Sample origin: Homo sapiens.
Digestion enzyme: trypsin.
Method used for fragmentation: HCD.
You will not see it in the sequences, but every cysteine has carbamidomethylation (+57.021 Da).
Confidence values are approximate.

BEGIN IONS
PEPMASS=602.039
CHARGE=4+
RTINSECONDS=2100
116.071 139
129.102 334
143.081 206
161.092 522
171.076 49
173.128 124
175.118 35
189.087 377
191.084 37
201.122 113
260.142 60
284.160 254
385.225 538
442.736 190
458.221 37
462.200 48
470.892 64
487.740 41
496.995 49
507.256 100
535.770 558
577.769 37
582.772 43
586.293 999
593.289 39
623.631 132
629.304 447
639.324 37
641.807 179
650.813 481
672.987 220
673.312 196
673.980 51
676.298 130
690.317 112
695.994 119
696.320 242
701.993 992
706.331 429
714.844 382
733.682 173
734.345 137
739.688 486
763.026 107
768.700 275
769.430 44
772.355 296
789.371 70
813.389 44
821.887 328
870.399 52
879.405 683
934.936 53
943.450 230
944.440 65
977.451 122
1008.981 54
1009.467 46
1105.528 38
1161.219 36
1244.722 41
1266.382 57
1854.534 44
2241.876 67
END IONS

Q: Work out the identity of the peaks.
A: 175.118 y(1) | 385.225 y(6)^2+ | 442.736 y(7)^2+ | 507.256 y(8)^2+ | 535.770 y(9)^2+ | 586.293 y(10)^2+ | 650.813 y(11)^2+ | 714.844 y(12)^2+ | 772.355 y(13)^2+ | 821.887 y(14)^2+ | 879.405 y(15)^2+ | 943.450 y(16)^2+ | 629.304 y(16)^3+ | 1008.981 y(17)^2+ | 672.987 y(17)^3+ | 701.993 y(18)^3+ | 739.688 y(19)^3+ | 768.700 y(20)^3+ | 189.087 b(2) | 977.451 b(9) | 1105.528 b(10) | 639.324 y(5)-17 | 641.807 y(11)-18^2+ | 706.331 y(12)-17^2+ | 870.399 y(15)-18^2+ | 934.936 y(16)-17^2+ | 171.076 b(2)-18 | 284.160 b(3)-18 | 161.092 a(2) | 173.128 SL-28 internal | 201.122 SL internal | 260.142 MK internal | 458.221 KDVD internal | 462.200 SMKD internal

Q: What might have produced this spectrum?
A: TSLSMKDVDQETGEDLNPNRR
Certainty: 0.99